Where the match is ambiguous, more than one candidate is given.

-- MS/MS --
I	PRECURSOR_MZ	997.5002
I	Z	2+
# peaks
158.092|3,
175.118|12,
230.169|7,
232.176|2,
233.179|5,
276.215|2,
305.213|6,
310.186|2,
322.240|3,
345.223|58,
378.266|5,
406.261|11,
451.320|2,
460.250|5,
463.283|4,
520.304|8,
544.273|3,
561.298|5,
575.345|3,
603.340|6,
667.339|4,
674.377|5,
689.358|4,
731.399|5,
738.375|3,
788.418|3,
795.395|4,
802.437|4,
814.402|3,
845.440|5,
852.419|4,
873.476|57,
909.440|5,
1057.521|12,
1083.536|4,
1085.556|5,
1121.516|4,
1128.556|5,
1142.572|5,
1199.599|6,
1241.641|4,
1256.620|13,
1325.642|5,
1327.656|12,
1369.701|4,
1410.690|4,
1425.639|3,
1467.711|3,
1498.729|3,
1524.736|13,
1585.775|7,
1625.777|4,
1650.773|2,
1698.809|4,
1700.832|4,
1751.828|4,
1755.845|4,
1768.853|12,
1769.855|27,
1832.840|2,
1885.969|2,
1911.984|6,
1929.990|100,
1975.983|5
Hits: {"(+304.21)-TGGM(+15.99)AGGGPDALQTDGLR": 0.99}
Elemental formula: C75[13C]7H137N23[15N]2O30S
Monoisotopic mass: 1992.9859 Da
Mass error: -0.0 ppm
Share of listed intensity explained: 60%
Protein match: Synaptopodin-2 (Synpo2, Q91YE8)
Protein positions: 507-524
Residues whose order the peaks leave open: P9-D10, G16-L17
Labelled peaks:
- y1-NH3, 158.092
- y1, 175.118
- cleaved tag, 305.213
- y3, 345.223
- a1, 378.266
- b1, 406.261
- y4, 460.250
- b2, 463.283
- b3, 520.304
- y5-NH3, 544.273
- y5, 561.298
- b4-CH4SO, 603.340
- b4, 667.339
- b5-CH4SO, 674.377
- y6, 689.358
- b6-CH4SO, 731.399
- b5, 738.375
- b7-CH4SO, 788.418
- b6, 795.395
- y7, 802.437
- b8-CH4SO, 845.440
- b7, 852.419
- y8, 873.476
- b8, 909.440
- b10-CH4SO, 1057.521
- y10, 1085.556
- b10, 1121.516
- b11-CH4SO, 1128.556
- y11, 1142.572
- y12, 1199.599
- b12-CH4SO, 1241.641
- y13, 1256.620
- y14, 1327.656
- b13-CH4SO, 1369.701
- y15-CH4SO, 1410.690
- y16-CH4SO, 1467.711
- y17-CH4SO, 1524.736
- b15-CH4SO, 1585.775

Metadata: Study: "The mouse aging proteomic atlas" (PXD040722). This sample is of Mus musculus origin. Conditions of this sample: strain: C57BL/6J; genotype: wild type; mixed in run: ages 6, 15, 24 and 30 months. Protease: trypsin. Data acquired on Orbitrap Fusion Lumos.